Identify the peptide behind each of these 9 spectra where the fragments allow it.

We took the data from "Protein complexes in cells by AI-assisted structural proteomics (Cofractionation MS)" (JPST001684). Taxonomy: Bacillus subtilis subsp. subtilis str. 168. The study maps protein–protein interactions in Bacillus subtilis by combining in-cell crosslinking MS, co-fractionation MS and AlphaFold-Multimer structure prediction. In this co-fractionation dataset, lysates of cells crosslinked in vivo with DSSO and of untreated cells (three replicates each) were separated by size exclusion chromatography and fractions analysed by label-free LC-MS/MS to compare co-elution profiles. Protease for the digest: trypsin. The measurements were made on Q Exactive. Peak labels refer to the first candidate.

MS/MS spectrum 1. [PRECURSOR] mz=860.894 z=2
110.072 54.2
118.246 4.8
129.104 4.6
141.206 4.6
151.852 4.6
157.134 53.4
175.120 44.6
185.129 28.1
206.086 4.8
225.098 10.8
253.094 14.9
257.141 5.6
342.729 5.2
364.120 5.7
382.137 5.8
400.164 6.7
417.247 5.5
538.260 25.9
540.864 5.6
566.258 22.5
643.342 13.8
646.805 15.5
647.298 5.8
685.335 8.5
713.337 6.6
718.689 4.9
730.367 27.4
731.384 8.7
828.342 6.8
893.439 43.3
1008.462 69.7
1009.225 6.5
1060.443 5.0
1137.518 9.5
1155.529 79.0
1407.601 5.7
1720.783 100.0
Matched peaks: {"y1+ +R": 175.12, "y3+ +LE": 417.25, "y5+ +PE": 643.34, "y6+ +S": 730.37, "y7+ +Y": 893.44, "y8+ +D": 1008.46, "y9+ +F": 1155.53, "y10++ +H": 646.81, "y11+ +D": 1407.60, "b2+ +AI": 185.13, "b5+ +EDH": 566.26, "b6+ +F": 713.34, "b7+ +D": 828.34, "y9-H2O+": 1137.52, "b9-H2O+": 1060.44, "a2+": 157.13, "a5+": 538.26, "a6+": 685.34, "precursor+": 1720.78, "internal-DH-CO": 225.10, "internal-DH": 253.09, "internal-EDH": 382.14, "internal-DHF": 400.16, "Imm-H": 110.07}
Hits:
- AIEDHFDYSPELER: 99%
Modified residues: none; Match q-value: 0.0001; Organism: Bacillus subtilis

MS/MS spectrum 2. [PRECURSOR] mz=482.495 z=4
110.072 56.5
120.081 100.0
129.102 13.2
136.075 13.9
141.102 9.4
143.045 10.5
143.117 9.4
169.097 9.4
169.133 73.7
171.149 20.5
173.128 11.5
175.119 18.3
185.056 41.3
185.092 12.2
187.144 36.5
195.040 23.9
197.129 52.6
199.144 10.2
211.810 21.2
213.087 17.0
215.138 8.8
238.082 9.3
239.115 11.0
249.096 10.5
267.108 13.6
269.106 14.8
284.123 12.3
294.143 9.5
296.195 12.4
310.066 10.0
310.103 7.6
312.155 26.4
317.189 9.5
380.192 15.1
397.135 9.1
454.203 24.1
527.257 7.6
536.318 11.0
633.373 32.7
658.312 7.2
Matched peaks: {"y1+ +R": 175.12, "y4+ +TFL": 536.32, "y5+ +P": 633.37, "y5++": 317.19, "b2+ +HT": 239.12, "b4+ +SQ": 454.20, "internal-PAD": 284.12, "Imm-H": 110.07, "Imm-F": 120.08}
Hits:
- HTSQPADDTLDIPTFLR: 90%
Modified residues: none; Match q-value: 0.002; Organism: Bacillus subtilis

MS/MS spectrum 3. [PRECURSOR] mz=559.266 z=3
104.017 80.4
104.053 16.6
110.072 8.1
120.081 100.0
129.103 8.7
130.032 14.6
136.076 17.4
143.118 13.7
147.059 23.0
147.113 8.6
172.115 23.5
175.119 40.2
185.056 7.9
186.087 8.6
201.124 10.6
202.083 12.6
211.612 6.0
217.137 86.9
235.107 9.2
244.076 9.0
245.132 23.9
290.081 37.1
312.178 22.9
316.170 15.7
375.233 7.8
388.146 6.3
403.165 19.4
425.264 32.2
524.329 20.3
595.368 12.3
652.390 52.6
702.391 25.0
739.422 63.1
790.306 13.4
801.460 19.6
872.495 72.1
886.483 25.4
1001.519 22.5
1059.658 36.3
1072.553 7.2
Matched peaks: {"y1+ +R": 175.12, "y2+ +H": 312.18, "y3+ +I": 425.26, "y4+ +V": 524.33, "y5+ +A": 595.37, "y6+ +G": 652.39, "y7+ +S": 739.42, "y8+ +F": 886.48, "y9+ +D": 1001.52, "y10+ +A": 1072.55, "b2+ +C[+71.0371]D": 290.08, "b3+ +L": 403.17, "b7+": 790.31, "a1+": 147.06, "internal-NA": 186.09, "internal-LS": 201.12, "internal-SN": 202.08, "internal-FS": 235.11, "internal-SNAD": 388.15, "Imm-H": 110.07, "Imm-F": 120.08}
Hits:
- C[+71.0371]DLSNADFSGAVIHR: 90%
Organism: Bacillus subtilis

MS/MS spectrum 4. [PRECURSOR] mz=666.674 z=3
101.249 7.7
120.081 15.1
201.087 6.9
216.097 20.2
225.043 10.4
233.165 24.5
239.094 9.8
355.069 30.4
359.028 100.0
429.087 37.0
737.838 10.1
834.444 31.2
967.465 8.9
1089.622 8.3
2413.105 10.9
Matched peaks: {"y7+": 834.44, "b2+ +SQ": 216.10, "Imm-F": 120.08}
Hits:
- SQPNYFNTVIPFQSSLR: 60%
- anything else: 40%

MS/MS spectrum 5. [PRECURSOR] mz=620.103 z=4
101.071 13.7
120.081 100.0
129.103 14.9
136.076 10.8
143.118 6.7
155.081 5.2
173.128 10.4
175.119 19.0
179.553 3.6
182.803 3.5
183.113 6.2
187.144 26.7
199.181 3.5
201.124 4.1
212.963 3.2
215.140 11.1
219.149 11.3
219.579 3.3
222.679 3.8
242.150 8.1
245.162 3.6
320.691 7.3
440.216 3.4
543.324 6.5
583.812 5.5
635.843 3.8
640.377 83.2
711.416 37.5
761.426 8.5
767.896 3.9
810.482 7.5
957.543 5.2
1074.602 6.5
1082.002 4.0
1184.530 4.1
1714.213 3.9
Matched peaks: {"y1+ +R": 175.12, "y5+": 543.32, "y6+ +P": 640.38, "y6++": 320.69, "y7+ +A": 711.42, "y8+ +V": 810.48, "y9+ +F": 957.54, "b11++": 583.81, "b3-H2O++": 120.08, "internal-PG": 155.08, "internal-LS-CO": 173.13, "internal-LS-H2O": 183.11, "internal-LS": 201.12, "internal-LQ": 242.15, "Imm-Q": 101.07}
Hits:
- KGAKHELDLSSILQFVAPGTPLR: 90%
Modified residues: none; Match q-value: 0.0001; Organism: Bacillus subtilis

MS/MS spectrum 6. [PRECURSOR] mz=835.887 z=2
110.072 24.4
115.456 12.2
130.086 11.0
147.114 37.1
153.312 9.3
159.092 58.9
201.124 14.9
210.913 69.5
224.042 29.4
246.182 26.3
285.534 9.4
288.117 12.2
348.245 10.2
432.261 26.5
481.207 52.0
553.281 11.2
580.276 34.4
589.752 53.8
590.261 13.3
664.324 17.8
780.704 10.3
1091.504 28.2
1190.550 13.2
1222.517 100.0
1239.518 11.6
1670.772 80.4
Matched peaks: {"y1+ +K": 147.11, "y2+ +V": 246.18, "y3+ +W": 432.26, "y9+": 1091.50, "y11++ +HV": 664.32, "b4+": 481.21, "b5+ +V": 580.28, "b11+": 1239.52, "y1-NH3+": 130.09, "a2+": 201.12, "precursor+": 1670.77, "Imm-H": 110.07, "Imm-W": 159.09}
Hits:
- DLDHVEEGNTEWVK: 90%
Modified residues: none; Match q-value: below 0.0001; Organism: Bacillus subtilis

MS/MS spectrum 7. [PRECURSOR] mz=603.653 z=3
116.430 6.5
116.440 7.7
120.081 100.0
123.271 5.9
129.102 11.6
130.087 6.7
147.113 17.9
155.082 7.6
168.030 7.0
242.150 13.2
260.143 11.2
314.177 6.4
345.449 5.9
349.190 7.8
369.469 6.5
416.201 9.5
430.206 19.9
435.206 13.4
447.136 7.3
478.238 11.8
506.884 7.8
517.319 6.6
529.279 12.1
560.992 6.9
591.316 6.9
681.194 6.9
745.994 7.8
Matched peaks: {"y1+ +K": 147.11, "y3+ +AM": 349.19, "y4+ +E": 478.24, "y5+ +L": 591.32, "b2+ +IQ": 242.15, "b3+ +C[+71.0371]": 416.20, "b4+ +L": 529.28, "y1-H2O+": 129.10, "y1-NH3+": 130.09, "y2-H2O+": 260.14, "internal-PG": 155.08, "internal-PGFQ": 430.21, "internal-C[+71.0371]LF": 435.21, "Imm-F": 120.08}
Hits:
- IQC[+71.0371]LFPGFQLLEAMK: 90%
Organism: Bacillus subtilis

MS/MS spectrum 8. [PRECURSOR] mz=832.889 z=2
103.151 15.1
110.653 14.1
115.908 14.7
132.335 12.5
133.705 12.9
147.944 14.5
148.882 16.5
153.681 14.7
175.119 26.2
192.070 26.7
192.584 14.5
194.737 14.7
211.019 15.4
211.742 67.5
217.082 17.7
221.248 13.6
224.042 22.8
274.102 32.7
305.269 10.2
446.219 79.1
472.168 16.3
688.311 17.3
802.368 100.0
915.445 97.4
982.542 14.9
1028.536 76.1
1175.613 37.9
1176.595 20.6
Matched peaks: {"y1+ +R": 175.12, "y3+ +PC[+71.0371]": 446.22, "y5+ +NQ": 688.31, "y6+ +N": 802.37, "y7+ +I": 915.45, "y8+ +L": 1028.54, "y9+ +F": 1175.61, "b3+ +SGE": 274.10, "b5-H2O+": 472.17, "internal-ES": 217.08}
Hits:
- SGESEFLINNQPC[+71.0371]R: 90%
Organism: Bacillus subtilis

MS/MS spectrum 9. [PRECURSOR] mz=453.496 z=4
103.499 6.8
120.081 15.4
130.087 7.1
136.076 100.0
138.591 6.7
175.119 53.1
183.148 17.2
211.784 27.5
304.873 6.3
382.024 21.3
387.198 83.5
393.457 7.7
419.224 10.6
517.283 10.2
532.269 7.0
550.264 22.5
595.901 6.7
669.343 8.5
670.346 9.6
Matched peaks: {"y1+ +R": 175.12, "y3+ +PD": 387.20, "y4+ +Y": 550.26, "b5+": 669.34, "b7++ +PA": 419.22, "b9-H2O++": 517.28, "Imm-F": 120.08, "Imm-Y": 136.08}
Hits:
- ERVHFPALTPLYPDR: 90%
Modified residues: none; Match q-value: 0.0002; Organism: Bacillus subtilis